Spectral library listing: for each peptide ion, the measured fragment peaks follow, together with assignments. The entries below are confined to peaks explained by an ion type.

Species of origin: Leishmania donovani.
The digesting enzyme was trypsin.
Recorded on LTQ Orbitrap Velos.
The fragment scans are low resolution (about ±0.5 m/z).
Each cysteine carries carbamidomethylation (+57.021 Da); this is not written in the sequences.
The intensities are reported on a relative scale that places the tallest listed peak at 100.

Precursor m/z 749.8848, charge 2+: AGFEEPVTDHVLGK
965.49 100% "y9",
553.29 14% "y5",
405.23 11% "b4",
1182.51 11% "b11",
534.28 11% "b5",
769.37 8% "y7",
387.20 5% "b4-18",
1223.68 5% "y11",
385.27 4% "y7(2+)",
1295.58 4% "b12",
668.43 3% "y6",
516.18 3% "b5-18",
1094.54 3% "y10"
Est. probability: 99%